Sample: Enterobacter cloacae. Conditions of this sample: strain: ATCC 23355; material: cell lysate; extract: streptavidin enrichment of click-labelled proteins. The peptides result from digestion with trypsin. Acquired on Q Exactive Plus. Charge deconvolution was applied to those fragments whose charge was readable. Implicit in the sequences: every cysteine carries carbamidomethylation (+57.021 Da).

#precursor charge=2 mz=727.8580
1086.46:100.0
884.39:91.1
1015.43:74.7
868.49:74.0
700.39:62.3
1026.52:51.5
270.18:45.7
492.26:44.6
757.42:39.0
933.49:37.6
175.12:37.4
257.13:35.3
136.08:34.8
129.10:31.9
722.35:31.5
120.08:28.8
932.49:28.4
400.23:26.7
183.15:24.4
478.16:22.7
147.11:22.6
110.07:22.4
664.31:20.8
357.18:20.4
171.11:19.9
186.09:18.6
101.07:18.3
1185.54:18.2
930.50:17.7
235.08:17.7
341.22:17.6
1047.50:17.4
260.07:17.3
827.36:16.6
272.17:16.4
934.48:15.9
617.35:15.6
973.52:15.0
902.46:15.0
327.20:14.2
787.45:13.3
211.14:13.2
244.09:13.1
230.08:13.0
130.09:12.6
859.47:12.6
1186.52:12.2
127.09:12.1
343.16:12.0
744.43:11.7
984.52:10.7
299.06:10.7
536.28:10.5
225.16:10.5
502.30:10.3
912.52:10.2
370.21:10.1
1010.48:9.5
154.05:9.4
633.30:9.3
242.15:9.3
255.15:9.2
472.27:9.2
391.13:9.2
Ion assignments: 175.12 (y1); 272.17 (y2); 492.26 (y4); 664.31 (y6); 827.36 (y7); 884.39 (y8); 1015.43 (y9); 1086.46 (y10); 1185.54 (y11); 171.11 (b2); 270.18 (b3); 255.15 (y2-NH3); 230.08 (int(GDG)); 327.20 (int(GVVA)); 136.08 (Imm-Y)
First choice: LGVVAMGYGDGYPR
ID confidence: 0.99
Close rivals: none close
Modified residues: none; Theoretical neutral mass: 1453.7024 Da; Bonds covered: 10 of 13; Precursor neutral mass: 1453.701 Da; Order not shown by the fragments: L1-G2, G9-D10, G11-Y12